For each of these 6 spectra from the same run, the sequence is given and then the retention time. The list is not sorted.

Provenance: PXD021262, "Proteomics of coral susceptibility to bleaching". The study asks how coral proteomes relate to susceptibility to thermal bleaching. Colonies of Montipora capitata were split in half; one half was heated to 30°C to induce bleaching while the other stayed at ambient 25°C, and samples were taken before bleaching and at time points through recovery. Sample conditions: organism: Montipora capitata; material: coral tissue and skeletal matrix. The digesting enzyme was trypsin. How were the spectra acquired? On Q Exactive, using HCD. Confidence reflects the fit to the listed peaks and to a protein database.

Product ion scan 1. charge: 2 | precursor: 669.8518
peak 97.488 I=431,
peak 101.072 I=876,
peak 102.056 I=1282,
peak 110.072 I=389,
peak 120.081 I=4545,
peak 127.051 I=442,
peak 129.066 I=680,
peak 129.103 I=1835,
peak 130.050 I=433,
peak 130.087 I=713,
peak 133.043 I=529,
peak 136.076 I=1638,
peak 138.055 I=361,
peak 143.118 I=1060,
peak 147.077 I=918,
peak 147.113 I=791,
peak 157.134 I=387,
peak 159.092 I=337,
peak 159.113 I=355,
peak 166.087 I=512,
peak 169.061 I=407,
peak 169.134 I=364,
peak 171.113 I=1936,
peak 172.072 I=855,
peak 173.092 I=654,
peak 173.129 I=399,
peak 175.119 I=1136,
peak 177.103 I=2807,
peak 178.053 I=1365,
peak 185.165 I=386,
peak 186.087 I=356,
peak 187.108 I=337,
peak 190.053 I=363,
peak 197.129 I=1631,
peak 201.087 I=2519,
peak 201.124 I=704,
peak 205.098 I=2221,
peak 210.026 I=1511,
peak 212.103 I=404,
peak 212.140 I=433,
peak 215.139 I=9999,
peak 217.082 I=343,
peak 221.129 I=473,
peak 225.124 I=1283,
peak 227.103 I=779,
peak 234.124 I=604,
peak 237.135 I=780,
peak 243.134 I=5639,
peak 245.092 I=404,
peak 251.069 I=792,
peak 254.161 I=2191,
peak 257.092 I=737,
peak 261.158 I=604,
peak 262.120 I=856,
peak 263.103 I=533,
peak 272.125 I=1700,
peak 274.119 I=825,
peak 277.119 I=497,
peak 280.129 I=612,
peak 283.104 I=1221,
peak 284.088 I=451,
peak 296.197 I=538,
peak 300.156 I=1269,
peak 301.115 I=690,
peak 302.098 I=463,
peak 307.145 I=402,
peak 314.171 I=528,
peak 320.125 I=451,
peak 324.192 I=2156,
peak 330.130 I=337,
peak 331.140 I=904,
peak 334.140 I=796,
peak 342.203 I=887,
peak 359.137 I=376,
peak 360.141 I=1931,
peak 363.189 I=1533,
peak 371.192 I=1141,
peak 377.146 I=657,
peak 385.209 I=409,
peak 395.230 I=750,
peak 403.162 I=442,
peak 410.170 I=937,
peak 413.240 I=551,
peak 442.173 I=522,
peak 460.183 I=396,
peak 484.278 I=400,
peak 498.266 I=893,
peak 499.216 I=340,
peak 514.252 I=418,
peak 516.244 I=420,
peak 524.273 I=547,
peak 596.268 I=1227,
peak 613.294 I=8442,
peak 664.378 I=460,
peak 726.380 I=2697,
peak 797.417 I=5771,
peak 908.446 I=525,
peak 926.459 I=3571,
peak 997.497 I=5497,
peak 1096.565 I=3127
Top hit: EIVAEAIPRPED, confident
Fragment matches:
a2	215.139
y5	613.294
y7	797.417
b2	243.134
y9	997.497
y8	926.459
y10	1096.565
y6	726.380
int. AE	201.087
int. PR	254.161
b3-18	324.192
int. VA	171.113
y3	360.141
int. AEA	272.125
b2-18	225.124
a1	102.056
int. VAE	300.156
y5-17	596.268
int. VAEA	371.192
int. VA-28	143.118
b3	342.203
int. PE	227.103
b4-18	395.230
int. AE-28	173.092
b4	413.240
b5-18	524.273
int. EAI	314.171
y8-18	908.446
y4	516.244
int. AEAI	385.209
y4-17	499.216
Elution time: 67.5 minutes

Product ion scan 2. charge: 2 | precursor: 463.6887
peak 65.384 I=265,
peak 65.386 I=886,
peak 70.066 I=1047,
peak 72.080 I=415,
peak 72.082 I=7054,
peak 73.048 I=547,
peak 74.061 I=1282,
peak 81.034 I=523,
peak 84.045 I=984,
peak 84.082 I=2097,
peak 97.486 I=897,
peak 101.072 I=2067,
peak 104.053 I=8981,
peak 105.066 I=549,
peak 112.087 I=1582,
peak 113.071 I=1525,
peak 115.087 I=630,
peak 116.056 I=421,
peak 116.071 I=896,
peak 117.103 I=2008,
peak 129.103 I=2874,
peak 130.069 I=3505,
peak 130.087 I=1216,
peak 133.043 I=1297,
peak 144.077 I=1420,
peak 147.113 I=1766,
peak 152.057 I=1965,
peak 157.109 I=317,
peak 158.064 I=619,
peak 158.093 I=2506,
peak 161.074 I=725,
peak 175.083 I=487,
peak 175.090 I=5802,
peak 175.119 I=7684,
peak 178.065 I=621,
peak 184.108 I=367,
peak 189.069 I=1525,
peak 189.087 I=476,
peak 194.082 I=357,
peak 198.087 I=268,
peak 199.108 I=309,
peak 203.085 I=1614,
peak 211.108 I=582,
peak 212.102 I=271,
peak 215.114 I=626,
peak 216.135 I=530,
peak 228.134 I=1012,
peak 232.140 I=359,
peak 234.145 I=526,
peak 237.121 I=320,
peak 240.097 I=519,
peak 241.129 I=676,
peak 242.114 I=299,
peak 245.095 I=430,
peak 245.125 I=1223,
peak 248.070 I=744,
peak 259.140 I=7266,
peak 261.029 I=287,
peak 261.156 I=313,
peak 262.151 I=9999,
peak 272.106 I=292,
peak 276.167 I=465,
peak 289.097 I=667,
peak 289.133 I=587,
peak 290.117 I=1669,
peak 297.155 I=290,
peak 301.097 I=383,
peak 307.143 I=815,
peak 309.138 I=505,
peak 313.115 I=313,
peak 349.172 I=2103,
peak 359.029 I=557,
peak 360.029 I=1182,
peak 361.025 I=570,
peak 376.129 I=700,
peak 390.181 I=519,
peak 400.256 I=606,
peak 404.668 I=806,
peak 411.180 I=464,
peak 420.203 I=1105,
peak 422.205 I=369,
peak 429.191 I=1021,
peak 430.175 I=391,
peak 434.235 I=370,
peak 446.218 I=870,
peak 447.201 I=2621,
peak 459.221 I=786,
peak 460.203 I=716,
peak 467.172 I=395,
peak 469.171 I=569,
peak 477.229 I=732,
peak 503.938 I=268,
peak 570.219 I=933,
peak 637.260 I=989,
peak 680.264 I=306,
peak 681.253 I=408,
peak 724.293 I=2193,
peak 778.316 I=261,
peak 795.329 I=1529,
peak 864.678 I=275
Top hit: MASC[+57.0215]QSDK, confident
Fragment matches:
Imm-M	104.053
a2	175.090
y1-18	129.103
y6	724.293
y3	349.172
Imm-K-17	84.082
Imm-Q	101.072
y1	147.113
b3	290.117
b2	203.085
y7	795.329
Imm-C(cam)	133.043
y1-17	130.087
y5	637.260
Imm-Q-17	84.045
y4-18	459.221
y4	477.229
y4-17	460.203
int. SC[+57.0215]Q	376.129
b3-18	272.106
Elution time: 18.1 minutes

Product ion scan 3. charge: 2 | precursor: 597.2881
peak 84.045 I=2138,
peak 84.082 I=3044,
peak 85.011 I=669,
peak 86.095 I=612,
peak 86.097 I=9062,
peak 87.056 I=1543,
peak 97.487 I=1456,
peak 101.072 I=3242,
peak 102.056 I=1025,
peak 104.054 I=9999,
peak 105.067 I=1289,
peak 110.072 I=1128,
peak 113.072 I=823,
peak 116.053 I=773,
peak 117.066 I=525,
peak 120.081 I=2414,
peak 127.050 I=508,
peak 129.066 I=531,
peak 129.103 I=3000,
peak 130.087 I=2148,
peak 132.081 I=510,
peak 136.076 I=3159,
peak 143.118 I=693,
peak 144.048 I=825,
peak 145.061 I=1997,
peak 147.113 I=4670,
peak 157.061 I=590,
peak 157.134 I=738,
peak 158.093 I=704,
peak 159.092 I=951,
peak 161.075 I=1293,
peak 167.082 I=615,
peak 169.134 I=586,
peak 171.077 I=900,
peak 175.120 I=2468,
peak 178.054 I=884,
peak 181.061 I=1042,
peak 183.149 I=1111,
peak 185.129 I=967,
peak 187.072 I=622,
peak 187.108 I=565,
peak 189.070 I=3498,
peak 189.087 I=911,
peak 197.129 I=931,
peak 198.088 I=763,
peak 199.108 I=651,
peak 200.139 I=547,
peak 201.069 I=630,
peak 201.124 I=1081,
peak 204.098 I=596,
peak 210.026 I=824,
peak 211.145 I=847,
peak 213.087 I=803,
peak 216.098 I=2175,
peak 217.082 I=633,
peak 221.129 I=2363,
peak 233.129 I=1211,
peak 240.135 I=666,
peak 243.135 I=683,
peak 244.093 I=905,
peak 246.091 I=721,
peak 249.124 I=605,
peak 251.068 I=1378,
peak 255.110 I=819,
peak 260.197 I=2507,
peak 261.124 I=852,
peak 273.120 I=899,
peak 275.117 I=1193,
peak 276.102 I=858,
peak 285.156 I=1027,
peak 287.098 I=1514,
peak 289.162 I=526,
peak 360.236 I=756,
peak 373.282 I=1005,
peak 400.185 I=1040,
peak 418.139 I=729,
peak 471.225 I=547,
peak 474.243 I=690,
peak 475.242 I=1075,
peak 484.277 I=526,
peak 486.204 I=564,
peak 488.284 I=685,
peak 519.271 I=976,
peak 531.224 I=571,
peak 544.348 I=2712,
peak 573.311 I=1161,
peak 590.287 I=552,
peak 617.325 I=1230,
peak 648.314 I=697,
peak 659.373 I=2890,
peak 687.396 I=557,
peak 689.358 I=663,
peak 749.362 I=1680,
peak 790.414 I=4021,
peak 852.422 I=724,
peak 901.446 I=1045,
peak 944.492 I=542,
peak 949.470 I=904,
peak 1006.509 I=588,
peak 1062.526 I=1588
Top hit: MGSQMDGNLLK, confident
Fragment matches:
Imm-M	104.054
Imm-L/I	86.097
y1	147.113
y7	790.414
b2	189.070
Imm-Q	101.072
Imm-K-17	84.082
y1-18	129.103
y6	659.373
y5	544.348
y2	260.197
y1-17	130.087
Imm-Q-17	84.045
y10	1062.526
Imm-N	87.056
int. DGN	287.098
a2	161.075
y8-17	901.446
int. DGNL	400.185
int. GNL	285.156
y3	373.282
int. GSQ	273.120
b3	276.102
int. GSQ-18	255.110
int. MDGN	418.139
Elution time: 66.5 minutes

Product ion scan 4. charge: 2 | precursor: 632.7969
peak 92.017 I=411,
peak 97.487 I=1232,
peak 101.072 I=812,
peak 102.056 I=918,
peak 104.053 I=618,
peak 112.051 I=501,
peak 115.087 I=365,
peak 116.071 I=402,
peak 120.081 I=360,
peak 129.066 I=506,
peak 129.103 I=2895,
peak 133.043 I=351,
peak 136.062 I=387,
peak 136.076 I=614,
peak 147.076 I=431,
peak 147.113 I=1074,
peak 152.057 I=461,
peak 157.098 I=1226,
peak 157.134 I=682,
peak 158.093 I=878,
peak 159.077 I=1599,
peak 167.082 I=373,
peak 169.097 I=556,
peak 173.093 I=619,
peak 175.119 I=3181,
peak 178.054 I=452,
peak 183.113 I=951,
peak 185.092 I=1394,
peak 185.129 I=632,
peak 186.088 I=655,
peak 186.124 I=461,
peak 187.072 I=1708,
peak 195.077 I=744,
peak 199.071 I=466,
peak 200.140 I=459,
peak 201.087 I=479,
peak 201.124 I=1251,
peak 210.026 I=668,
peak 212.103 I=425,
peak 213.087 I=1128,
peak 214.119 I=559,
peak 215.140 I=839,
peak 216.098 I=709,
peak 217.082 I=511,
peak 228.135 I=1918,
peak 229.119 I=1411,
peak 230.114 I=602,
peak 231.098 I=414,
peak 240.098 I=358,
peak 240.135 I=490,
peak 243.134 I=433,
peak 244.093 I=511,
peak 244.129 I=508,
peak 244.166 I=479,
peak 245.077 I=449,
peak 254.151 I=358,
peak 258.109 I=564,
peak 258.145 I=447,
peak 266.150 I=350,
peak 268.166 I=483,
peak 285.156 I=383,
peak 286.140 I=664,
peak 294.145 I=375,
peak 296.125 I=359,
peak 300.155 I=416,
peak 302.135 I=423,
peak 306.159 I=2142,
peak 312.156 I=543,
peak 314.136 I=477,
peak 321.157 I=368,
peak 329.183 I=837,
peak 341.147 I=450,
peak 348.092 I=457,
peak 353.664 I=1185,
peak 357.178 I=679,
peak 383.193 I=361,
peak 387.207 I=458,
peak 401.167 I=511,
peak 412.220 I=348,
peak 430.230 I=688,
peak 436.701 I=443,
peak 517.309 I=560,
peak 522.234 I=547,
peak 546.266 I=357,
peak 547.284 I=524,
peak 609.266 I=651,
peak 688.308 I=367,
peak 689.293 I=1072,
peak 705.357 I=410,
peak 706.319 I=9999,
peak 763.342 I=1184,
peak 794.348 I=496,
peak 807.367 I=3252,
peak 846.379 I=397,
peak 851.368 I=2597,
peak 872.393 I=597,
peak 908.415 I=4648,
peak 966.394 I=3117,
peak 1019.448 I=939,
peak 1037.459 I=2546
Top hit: AGVETTPSSEMR, confident
Fragment matches:
y6	706.319
y8	908.415
y7	807.367
y1	175.119
y9	1037.459
y2	306.159
b3	228.135
y6^2+	353.664
y6-17	689.293
y9-18	1019.448
Imm-E	102.056
y1-17	158.093
a4	329.183
a2	101.072
b4	357.178
int. GVE	286.140
y5	609.266
Imm-M	104.053
y4	522.234
int. PSSE	401.167
b2	129.066
a3	200.140
int. TTP	300.155
y6-18	688.308
Elution time: 44.0 minutes

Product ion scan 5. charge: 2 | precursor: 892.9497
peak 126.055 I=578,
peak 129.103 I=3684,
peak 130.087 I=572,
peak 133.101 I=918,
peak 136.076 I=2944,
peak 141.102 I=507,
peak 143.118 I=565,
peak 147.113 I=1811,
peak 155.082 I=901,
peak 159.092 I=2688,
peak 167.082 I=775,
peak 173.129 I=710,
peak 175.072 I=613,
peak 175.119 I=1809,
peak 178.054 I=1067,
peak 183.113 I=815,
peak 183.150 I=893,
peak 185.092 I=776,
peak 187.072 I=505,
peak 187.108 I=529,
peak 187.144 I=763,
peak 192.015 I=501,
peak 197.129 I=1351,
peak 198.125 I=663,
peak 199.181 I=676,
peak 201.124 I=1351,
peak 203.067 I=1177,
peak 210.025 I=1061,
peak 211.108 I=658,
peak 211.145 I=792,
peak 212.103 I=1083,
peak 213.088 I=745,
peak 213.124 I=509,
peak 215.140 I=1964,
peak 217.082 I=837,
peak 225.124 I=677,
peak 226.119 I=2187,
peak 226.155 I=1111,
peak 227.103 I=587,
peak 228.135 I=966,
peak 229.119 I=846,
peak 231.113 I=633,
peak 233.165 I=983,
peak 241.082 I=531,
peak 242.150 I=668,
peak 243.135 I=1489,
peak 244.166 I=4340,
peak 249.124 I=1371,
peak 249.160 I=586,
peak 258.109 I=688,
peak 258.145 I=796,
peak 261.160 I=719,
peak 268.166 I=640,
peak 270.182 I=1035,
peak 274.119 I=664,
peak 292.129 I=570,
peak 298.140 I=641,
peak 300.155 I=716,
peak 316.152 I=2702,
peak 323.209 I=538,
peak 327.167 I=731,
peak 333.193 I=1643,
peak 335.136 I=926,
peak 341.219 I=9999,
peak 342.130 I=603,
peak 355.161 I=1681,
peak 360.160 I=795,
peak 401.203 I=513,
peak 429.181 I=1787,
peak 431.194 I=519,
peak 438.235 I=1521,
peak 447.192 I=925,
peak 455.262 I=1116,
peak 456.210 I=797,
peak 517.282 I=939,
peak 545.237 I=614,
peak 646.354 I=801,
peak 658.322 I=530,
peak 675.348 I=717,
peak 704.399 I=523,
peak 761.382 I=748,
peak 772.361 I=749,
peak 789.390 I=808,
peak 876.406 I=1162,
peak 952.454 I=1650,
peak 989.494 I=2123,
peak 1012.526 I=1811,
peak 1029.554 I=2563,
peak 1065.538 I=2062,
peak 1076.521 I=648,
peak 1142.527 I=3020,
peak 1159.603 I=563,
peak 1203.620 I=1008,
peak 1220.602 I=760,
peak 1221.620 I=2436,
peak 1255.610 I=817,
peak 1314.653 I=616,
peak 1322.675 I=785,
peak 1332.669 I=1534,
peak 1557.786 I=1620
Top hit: SDIFTGVLYNGYNPPK, confident
Fragment matches:
y3	341.219
y2	244.166
y1-18	129.103
Imm-Y	136.076
b3	316.152
y11	1221.620
y9	1065.538
y1	147.113
y8	952.454
y4-17	438.235
b2	203.067
y4	455.262
y2-18	226.155
int. GVL	270.182
int. YNG	335.136
y7	789.390
int. TGV	258.145
y12	1322.675
y7-17	772.361
y6	675.348
b3-18	298.140
a2	175.072
y1-17	130.087
y3-18	323.209
y6-17	658.322
Elution time: 101.5 minutes

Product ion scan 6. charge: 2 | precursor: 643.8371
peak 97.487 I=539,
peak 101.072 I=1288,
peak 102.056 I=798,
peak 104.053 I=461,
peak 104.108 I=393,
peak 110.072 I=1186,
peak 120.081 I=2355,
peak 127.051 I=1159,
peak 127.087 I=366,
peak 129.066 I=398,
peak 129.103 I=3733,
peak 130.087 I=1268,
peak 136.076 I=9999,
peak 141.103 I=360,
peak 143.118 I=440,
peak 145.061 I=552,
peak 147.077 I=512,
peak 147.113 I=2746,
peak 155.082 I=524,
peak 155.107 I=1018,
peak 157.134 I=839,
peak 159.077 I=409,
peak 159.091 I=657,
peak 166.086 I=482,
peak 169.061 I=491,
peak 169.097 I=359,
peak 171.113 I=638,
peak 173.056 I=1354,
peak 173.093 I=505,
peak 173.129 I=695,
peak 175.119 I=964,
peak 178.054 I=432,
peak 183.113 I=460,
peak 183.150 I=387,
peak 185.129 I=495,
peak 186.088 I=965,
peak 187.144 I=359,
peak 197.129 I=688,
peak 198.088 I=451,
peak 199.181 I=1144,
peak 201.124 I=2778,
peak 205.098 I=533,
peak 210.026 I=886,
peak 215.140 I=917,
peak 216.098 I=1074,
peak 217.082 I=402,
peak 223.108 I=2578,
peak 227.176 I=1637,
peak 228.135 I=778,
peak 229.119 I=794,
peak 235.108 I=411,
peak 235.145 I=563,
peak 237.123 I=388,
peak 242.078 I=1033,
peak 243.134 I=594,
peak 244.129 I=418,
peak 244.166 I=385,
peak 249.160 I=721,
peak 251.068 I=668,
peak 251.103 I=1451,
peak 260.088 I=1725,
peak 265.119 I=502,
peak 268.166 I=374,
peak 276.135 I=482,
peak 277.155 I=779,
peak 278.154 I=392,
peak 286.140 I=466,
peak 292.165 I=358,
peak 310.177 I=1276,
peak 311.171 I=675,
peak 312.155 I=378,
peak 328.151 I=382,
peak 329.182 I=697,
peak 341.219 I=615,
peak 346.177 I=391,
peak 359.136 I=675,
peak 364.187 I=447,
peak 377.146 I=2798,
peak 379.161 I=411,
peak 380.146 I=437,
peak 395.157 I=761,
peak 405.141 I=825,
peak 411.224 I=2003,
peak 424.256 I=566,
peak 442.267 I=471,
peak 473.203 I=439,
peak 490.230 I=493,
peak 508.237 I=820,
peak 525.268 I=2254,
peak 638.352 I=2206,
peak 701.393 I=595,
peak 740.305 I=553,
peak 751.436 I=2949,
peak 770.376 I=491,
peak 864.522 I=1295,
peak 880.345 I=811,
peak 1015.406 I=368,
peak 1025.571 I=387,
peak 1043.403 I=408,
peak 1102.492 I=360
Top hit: GDSYIILNTYK, confident
Fragment matches:
Imm-Y	136.076
y1-18	129.103
y6	751.436
y1	147.113
y4	525.268
y5	638.352
y3	411.224
b3	260.088
b2	173.056
y7	864.522
y2	310.177
y1-17	130.087
b3-18	242.078
b4-18	405.141
y4-17	508.237
int. LNT	329.182
int. LNT-18	311.171
int. ILN	341.219
a2	145.061
int. ILNT	442.267
int. SYI	364.187
int. NTY	379.161
int. SYI-18	346.177
y2-18	292.165
Elution time: 85.1 minutes